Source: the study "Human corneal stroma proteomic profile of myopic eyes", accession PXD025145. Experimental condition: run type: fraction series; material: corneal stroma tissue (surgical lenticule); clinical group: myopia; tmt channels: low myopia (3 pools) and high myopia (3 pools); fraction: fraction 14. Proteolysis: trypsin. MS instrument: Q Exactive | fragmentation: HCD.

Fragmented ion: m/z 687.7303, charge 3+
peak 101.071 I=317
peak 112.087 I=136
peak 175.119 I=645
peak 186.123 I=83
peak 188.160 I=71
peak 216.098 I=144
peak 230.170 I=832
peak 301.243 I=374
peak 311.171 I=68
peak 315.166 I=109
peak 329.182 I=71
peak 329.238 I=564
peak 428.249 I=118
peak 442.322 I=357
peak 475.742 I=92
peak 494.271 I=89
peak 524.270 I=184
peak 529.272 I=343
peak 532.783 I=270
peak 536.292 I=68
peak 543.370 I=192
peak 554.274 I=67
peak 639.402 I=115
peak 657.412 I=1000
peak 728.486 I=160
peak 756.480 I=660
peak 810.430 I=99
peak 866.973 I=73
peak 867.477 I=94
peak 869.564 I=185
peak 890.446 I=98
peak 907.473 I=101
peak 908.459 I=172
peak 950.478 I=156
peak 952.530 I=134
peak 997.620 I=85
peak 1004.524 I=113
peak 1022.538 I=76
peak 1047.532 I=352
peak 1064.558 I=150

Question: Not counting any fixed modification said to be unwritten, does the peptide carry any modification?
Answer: Yes (a TMT 6/10/11-plex tag on the N-terminus).

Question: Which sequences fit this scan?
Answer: [TMT6plex]-VITNVLQPPANRPQER
Reliability: very strong

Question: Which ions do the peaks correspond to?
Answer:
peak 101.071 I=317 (imm(Q))
peak 112.087 I=136 (imm(R-NH3))
peak 175.119 I=645 (y1)
peak 186.123 I=83 (unknown)
peak 188.160 I=71 (unknown)
peak 216.098 I=144 (internal TN)
peak 230.170 I=832 (tag ion)
peak 301.243 I=374 (a1)
peak 311.171 I=68 (internal ITN-H2O)
peak 315.166 I=109 (internal TNV)
peak 329.182 I=71 (internal ITN)
peak 329.238 I=564 (b1)
peak 428.249 I=118 (internal ITNV)
peak 442.322 I=357 (b2)
peak 475.742 I=92 (y8-NH3^2)
peak 494.271 I=89 (unknown)
peak 524.270 I=184 (y9-NH3^2)
peak 529.272 I=343 (y4)
peak 532.783 I=270 (y9^2)
peak 536.292 I=68 (internal PPANR)
peak 543.370 I=192 (b3)
peak 554.274 I=67 (unknown)
peak 639.402 I=115 (b4-H2O)
peak 657.412 I=1000 (b4)
peak 728.486 I=160 (a5)
peak 756.480 I=660 (b5)
peak 810.430 I=99 (y14^2)
peak 866.973 I=73 (y15^2)
peak 867.477 I=94 (y15^2 isotope)
peak 869.564 I=185 (b6)
peak 890.446 I=98 (unknown)
peak 907.473 I=101 (unknown)
peak 908.459 I=172 (unknown)
peak 950.478 I=156 (y8-NH3)
peak 952.530 I=134 (unknown)
peak 997.620 I=85 (b7)
peak 1004.524 I=113 (unknown)
peak 1022.538 I=76 (unknown)
peak 1047.532 I=352 (y9-NH3)
peak 1064.558 I=150 (y9)

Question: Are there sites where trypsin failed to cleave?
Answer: None were missed.

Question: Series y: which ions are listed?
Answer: y1, y4, y9, y14 and y15.

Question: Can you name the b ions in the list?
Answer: b1, b2, b3, b4, b5, b6 and b7.

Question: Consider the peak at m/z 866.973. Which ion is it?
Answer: The ion y15^2 gives the peak at m/z 866.973; it corresponds to the last 15 residues (ITNVLQPPANRPQER), charge 2+.